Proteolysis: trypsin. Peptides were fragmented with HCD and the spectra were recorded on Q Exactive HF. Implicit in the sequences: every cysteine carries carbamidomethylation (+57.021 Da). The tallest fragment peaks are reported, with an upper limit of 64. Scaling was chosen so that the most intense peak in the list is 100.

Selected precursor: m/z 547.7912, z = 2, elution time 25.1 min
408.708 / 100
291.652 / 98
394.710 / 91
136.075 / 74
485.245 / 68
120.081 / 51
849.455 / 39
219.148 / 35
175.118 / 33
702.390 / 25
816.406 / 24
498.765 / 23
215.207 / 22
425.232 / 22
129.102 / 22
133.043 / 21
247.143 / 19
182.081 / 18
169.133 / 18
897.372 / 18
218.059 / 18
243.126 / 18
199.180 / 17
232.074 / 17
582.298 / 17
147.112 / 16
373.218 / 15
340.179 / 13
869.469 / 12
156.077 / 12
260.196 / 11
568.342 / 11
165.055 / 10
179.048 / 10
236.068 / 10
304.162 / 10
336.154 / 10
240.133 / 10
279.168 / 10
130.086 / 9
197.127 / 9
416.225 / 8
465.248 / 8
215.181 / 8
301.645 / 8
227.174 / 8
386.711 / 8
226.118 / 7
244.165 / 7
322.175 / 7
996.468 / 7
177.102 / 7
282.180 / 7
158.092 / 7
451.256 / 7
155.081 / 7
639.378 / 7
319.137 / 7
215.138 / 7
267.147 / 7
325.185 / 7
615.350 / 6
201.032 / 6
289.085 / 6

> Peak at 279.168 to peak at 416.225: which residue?
Delta = 137.057; match: histidine (H) (residue mass 137.059).

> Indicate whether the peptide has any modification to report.
The answer is no.

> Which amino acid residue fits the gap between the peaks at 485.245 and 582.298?
The distance between the peaks is 97.053, which fits the residue mass of proline (P), 97.053.

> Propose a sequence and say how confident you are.
RQEAPPHIF (90%)

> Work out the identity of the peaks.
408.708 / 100 [b7++]
291.652 / 98 [b5++]
394.710 / 91 [none]
136.075 / 74 [none]
485.245 / 68 [b4]
120.081 / 51 [imm. F]
849.455 / 39 [none]
219.148 / 35 [none]
175.118 / 33 [none]
702.390 / 25 [none]
816.406 / 24 [b7]
498.765 / 23 [none]
215.207 / 22 [none]
425.232 / 22 [none]
129.102 / 22 [none]
133.043 / 21 [none]
247.143 / 19 [none]
182.081 / 18 [none]
169.133 / 18 [none]
897.372 / 18 [none]
218.059 / 18 [none]
243.126 / 18 [b4++]
199.180 / 17 [none]
232.074 / 17 [none]
582.298 / 17 [b5]
147.112 / 16 [none]
373.218 / 15 [none]
340.179 / 13 [b6++]
869.469 / 12 [none]
156.077 / 12 [none]
260.196 / 11 [none]
568.342 / 11 [none]
165.055 / 10 [none]
179.048 / 10 [none]
236.068 / 10 [none]
304.162 / 10 [none]
336.154 / 10 [none]
240.133 / 10 [none]
279.168 / 10 [y2]
130.086 / 9 [none]
197.127 / 9 [none]
416.225 / 8 [y3]
465.248 / 8 [b8++]
215.181 / 8 [none]
301.645 / 8 [none]
227.174 / 8 [none]
386.711 / 8 [none]
226.118 / 7 [none]
244.165 / 7 [none]
322.175 / 7 [none]
996.468 / 7 [none]
177.102 / 7 [none]
282.180 / 7 [none]
158.092 / 7 [none]
451.256 / 7 [none]
155.081 / 7 [none]
639.378 / 7 [none]
319.137 / 7 [none]
215.138 / 7 [none]
267.147 / 7 [none]
325.185 / 7 [none]
615.350 / 6 [none]
201.032 / 6 [none]
289.085 / 6 [none]

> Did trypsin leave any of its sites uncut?
Yes; the enzyme missed 1, after R1.

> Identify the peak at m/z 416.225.
The peak at m/z 416.225 is y3: the last 3 residues (HIF), charge 1+.